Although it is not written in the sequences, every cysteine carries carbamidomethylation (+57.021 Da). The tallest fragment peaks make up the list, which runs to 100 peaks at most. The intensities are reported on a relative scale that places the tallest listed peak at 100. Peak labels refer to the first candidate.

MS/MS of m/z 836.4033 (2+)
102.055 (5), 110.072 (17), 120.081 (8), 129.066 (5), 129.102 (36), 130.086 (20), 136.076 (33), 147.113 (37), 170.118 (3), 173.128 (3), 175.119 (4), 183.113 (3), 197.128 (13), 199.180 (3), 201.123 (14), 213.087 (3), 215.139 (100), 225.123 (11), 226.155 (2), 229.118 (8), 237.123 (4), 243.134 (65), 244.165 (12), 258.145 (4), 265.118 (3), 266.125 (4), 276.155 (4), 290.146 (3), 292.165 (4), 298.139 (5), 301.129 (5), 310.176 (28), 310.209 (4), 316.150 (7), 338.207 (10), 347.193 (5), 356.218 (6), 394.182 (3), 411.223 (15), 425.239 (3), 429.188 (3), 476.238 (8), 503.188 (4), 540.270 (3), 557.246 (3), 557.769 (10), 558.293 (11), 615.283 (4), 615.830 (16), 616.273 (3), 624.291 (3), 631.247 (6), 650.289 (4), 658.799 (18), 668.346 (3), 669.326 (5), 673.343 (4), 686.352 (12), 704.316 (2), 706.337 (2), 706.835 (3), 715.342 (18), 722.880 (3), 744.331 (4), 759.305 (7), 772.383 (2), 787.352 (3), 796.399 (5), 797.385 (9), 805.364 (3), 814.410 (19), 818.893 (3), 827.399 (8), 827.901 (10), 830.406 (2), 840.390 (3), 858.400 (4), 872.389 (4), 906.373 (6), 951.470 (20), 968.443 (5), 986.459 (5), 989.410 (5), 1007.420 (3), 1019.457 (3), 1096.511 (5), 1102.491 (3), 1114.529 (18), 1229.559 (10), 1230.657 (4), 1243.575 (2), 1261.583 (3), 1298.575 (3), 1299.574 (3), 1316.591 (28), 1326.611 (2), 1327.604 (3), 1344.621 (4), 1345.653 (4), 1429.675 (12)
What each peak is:
y1 +K: 147.113
y2 +Y: 310.176
y3 +T: 411.223
y4 +F: 558.293
y5 +Q: 686.352
y6 +Q: 814.410
y7 +H: 951.470
y7++: 476.238
y9 +DY: 1229.559
y9++: 615.283
y10 +S: 1316.591
y10++: 658.799
y11 +I: 1429.675
y11++: 715.342
b2 +EI: 243.134
b3 +I: 356.218
b7: 858.400
b8 +Q: 986.459
b10 +QF: 1261.583
y1-H2O: 129.102
y1-NH3: 130.086
y2-H2O: 292.165
y5-H2O: 668.346
y5-NH3: 669.326
y6-H2O: 796.399
y6-NH3: 797.385
y10-H2O: 1298.575
y10-NH3: 1299.574
y10-NH3++: 650.289
y11-H2O++: 706.337
y11-NH3++: 706.835
b2-H2O: 225.123
b3-H2O: 338.207
b4-H2O: 425.239
b5-H2O: 540.270
b7-H2O: 840.390
b8-H2O: 968.443
b9-H2O: 1096.511
b10-H2O: 1243.575
b11-H2O: 1344.621
a1: 102.055
a2: 215.139
a7: 830.406
prec-H2O++: 827.399
IS-CO internal: 173.128
IS-H2O internal: 183.113
IS internal: 201.123
TY-CO internal: 237.123
TY internal: 265.118
HQ internal: 266.125
ISD-H2O internal: 298.139
YH internal: 301.129
ISD internal: 316.150
HQQ internal: 394.182
YHQ internal: 429.188
SDYH internal: 503.188
YHQQ internal: 557.246
H immonium: 110.072
F immonium: 120.081
Y immonium: 136.076
prec-H2O++ isotope: 827.901
Top candidate: EIISDYHQQFTYK
ID confidence: 0.99
Modifications: none | Molecular formula: C77H110N18O24 | Monoisotopic mass: 1670.7940 Da | Intensity explained: 78% | Measured neutral mass: 1670.792 Da | Order taken from the database: E1-I2, D5-Y6

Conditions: Protein digestion was performed with trypsin. Measured on Q Exactive HF-X.